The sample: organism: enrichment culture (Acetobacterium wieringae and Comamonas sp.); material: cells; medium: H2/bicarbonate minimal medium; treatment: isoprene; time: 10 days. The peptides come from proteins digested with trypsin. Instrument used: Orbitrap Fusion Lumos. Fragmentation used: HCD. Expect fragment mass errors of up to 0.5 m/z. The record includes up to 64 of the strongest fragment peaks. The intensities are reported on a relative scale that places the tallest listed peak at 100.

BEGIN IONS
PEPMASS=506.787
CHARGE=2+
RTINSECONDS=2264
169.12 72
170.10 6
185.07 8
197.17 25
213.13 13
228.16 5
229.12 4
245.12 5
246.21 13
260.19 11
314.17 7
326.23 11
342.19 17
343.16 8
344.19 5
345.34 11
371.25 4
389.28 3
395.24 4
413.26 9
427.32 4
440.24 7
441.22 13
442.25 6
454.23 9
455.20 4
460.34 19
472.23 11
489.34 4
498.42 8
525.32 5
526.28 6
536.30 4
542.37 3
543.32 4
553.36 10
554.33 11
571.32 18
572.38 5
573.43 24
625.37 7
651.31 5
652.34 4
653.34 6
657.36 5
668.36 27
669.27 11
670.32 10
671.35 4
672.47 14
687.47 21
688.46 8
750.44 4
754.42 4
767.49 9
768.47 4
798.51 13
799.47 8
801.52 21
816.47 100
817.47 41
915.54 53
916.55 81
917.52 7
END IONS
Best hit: PVENLDVVK, probability 99%
Modifications: none; Elemental formula: C45H77N11O15; Calculated mass: 1011.5601 Da
Peak identities: 246.21 is y2 | 345.34 is y3 | 460.34 is y4 | 573.43 is y5 | 687.47 is y6 | 816.47 is y7 | 915.54 is y8 | 197.17 is b2 | 326.23 is b3 | 440.24 is b4 | 553.36 is b5 | 668.36 is b6 | 767.49 is b7 | 228.16 is y2-H2O | 798.51 is y7-H2O | 536.30 is b5-NH3 | 651.31 is b6-NH3 | 750.44 is b7-NH3 | 169.12 is a2 | 525.32 is a5 | 669.27 is b6 M+1 | 688.46 is y6 M+1 | 768.47 is b7 M+1 | 817.47 is y7 M+1